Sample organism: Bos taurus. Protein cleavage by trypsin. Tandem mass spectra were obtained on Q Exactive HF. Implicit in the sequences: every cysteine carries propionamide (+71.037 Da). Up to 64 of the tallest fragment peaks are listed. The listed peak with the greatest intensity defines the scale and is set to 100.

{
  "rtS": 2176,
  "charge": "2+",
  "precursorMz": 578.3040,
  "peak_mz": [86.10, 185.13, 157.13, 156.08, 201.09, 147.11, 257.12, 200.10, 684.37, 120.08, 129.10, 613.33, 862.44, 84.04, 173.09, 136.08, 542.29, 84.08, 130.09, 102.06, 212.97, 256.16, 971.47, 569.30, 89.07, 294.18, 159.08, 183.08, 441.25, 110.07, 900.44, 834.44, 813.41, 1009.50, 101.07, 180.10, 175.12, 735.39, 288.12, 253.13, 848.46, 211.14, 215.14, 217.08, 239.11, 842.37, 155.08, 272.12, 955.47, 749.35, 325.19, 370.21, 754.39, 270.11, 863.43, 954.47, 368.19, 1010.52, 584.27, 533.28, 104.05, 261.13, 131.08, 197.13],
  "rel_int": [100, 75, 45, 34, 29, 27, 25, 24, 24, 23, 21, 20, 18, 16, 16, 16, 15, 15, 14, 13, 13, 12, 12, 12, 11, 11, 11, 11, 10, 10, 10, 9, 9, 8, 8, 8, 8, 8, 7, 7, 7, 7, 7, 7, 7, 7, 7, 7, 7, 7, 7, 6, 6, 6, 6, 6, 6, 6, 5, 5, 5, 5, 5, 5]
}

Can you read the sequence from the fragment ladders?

The precursor at m/z 578.3040 with charge 2+ has a neutral mass of 1154.593 Da.

y ladder (C-terminus first), start = water + proton (19.018):
y1 156.08: +137.06 = H
y2 257.12: +101.04 = T
y3 370.21: +113.09 = L/I
y4 441.25: +71.04 = A
y5 542.29: +101.04 = T
y6 613.33: +71.04 = A
y7 684.37: +71.04 = A
y8 813.41: +129.04 = E
y9 900.44: +87.03 = S
y10 971.47: +71.03 = A
What is left from the last y ion to MH+: 184.13 = a gap that fits A + L/I (order open)

b ladder as read from the N-terminus, with a proton (1.007) as the base:
b2 185.13: +184.12 = a gap that fits A + L/I (order open)
b3 256.16: +71.03 = A

Partial sequence: (184.12 Da)ASEAATALTH. L = Leu or Ile.

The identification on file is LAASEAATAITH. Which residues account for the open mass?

184.12 = LA (calculated 184.121)
Its calculated mass is 1154.593 Da, and the precursor gives 1154.593.

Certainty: 99%
Annotated peaks:
- 84.04: imm(E-H2O)
- 86.10: imm(L/I)
- 102.06: imm(E)
- 110.07: imm(H)
- 131.08: AS-CO internal
- 155.08: AT-H2O internal
- 156.08: y1
- 157.13: a2
- 159.08: AS internal
- 173.09: AT internal
- 183.08: EA-H2O internal
- 185.13: b2
- 197.13: IT-H2O internal
- 201.09: EA internal
- 215.14: IT internal
- 217.08: SE internal
- 239.11: y2-H2O
- 256.16: b3
- 257.12: y2
- 270.11: ASE-H2O internal
- 272.12: EAA internal
- 288.12: ASE internal
- 325.19: b4-H2O
- 370.21: y3
- 441.25: y4
- 542.29: y5
- 569.30: precursor-H2O²⁺
- 613.33: y6
- 684.37: y7
- 813.41: y8
- 900.44: y9
- 971.47: y10